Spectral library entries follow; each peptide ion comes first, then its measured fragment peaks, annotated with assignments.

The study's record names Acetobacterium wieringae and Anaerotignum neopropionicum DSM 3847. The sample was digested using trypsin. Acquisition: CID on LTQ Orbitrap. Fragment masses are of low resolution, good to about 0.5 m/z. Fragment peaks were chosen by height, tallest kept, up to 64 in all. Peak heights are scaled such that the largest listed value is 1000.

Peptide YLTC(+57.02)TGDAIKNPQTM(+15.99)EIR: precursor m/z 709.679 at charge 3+
m/z:249.13 | rel:53 | annotation:a2
m/z:277.14 | rel:37 | annotation:b2
m/z:288.26 | rel:42 | annotation:y2
m/z:422.34 | rel:63
m/z:445.71 | rel:62
m/z:472.11 | rel:28
m/z:502.82 | rel:30
m/z:521.47 | rel:42
m/z:566.83 | rel:107 | annotation:y9²⁺
m/z:581.50 | rel:99
m/z:582.99 | rel:39
m/z:605.68 | rel:37
m/z:611.65 | rel:317 | annotation:y16-H2O³⁺
m/z:615.84 | rel:37
m/z:617.74 | rel:112 | annotation:y16³⁺
m/z:620.18 | rel:28
m/z:623.23 | rel:60 | annotation:y10²⁺
m/z:641.33 | rel:59
m/z:658.88 | rel:115 | annotation:y11²⁺ or b12-H2O²⁺
m/z:665.65 | rel:53
m/z:667.52 | rel:31
m/z:673.39 | rel:75
m/z:675.53 | rel:83
m/z:678.41 | rel:42
m/z:682.63 | rel:52
m/z:684.11 | rel:31
m/z:688.65 | rel:50
m/z:691.23 | rel:95
m/z:692.27 | rel:73
m/z:697.40 | rel:167
m/z:698.17 | rel:130
m/z:700.12 | rel:289
m/z:701.02 | rel:82
m/z:744.99 | rel:146 | annotation:y13²⁺
m/z:773.25 | rel:32
m/z:795.64 | rel:185 | annotation:y14²⁺
m/z:812.72 | rel:51
m/z:818.82 | rel:40
m/z:830.11 | rel:74
m/z:866.40 | rel:33
m/z:867.04 | rel:46
m/z:871.57 | rel:31
m/z:875.63 | rel:188 | annotation:y15²⁺
m/z:880.10 | rel:29
m/z:890.33 | rel:119 | annotation:y7
m/z:894.07 | rel:44
m/z:911.57 | rel:45
m/z:913.36 | rel:29
m/z:917.19 | rel:94 | annotation:y16-H2O²⁺
m/z:920.16 | rel:45
m/z:925.95 | rel:1000 | annotation:y16²⁺
m/z:942.46 | rel:42
m/z:961.77 | rel:33
m/z:970.39 | rel:46
m/z:971.50 | rel:26
m/z:977.32 | rel:57
m/z:978.66 | rel:46
m/z:982.60 | rel:33 | annotation:y17²⁺
m/z:995.30 | rel:52
m/z:1004.65 | rel:56 | annotation:y8
m/z:1123.23 | rel:29
m/z:1156.42 | rel:51
m/z:1157.57 | rel:35
m/z:1237.56 | rel:32 | annotation:b11
Reliability: confident